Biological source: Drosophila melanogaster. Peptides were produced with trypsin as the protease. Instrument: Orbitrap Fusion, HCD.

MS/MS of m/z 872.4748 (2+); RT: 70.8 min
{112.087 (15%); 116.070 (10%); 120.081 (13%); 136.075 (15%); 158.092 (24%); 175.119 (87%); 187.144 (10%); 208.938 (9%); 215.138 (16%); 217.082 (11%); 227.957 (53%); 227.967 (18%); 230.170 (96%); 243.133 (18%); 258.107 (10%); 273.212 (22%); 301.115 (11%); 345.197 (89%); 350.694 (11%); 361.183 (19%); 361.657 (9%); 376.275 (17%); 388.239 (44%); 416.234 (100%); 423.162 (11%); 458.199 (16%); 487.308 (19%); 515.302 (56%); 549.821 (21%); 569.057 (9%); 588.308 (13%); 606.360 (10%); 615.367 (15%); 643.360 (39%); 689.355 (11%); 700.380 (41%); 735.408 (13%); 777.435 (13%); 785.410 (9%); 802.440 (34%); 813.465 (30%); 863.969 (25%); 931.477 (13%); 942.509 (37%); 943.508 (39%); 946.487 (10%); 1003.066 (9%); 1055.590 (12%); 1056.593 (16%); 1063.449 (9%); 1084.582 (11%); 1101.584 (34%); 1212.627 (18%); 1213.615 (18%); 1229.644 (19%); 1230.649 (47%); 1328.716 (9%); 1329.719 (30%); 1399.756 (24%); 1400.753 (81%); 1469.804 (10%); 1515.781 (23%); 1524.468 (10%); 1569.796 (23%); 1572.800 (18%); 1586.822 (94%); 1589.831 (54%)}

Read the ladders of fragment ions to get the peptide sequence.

Since the precursor at m/z 872.4748 has charge 2+, its neutral mass is 1742.935 Da.

Here is the y series, read from the C-terminus and starting from water plus a proton (19.018):
y1 175.119: +156.101 = R
y 361.183: +186.064 = tentatively W, or A + D, or E + G, order unknown
y 588.308: +227.125 = tentatively A + R, or L/I + N, or Q + V, order unknown
y 689.355: +101.047 = T
y 802.440: +113.085 = L/I
y 931.477: +129.037 = E
y 1101.584: +170.107 = tentatively A + V, or G + L/I, order unknown
y 1229.644: +128.060 = Q
y 1328.716: +99.072 = V
y 1399.756: +71.040 = A
Subtract the last y ion from the whole peptide (MH+): 344.19 = D with the terminal +229.16

Reading the b ions from the N-terminus, with a proton (1.007) as the start:
b1 345.197: +344.190 = D with the terminal +229.16
b2 416.234: +71.037 = A
b3 515.302: +99.068 = V
b4 643.360: +128.058 = Q
b5 700.380: +57.020 = G
b6 813.465: +113.085 = L/I
b7 942.509: +129.044 = E
b8 1055.590: +113.081 = L/I

From these steps alone: (tmt)-DAVQGLELT[227.125 Da][186.064 Da]R. Any L could be I.

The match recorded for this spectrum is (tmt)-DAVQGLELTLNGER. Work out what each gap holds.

LN accounts for the 227.125 gap (calc. 227.127).
GE accounts for the 186.064 gap (calc. 186.064).
The whole peptide comes to 1742.937 Da, against 1742.935 measured.

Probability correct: 99%
Fragment assignments:
112.087,immonium R-NH3
158.092,y1-NH3
175.119,y1
187.144,internal-LT-CO
215.138,internal-LT
230.170,intact tag
243.133,internal-LE
301.115,internal-NGE
345.197,b1
361.183,y3
388.239,a2
416.234,b2
458.199,y4-NH3
487.308,a3
515.302,b3
588.308,y5
615.367,a4
643.360,b4
689.355,y6
700.380,b5
785.410,y7-NH3
802.440,y7
813.465,b6
863.969,precursor-NH3(2+)
931.477,y8
942.509,b7
943.508,b7 iso1
1055.590,b8
1101.584,y10
1212.627,y11-NH3
1229.644,y11
1328.716,y12
1399.756,y13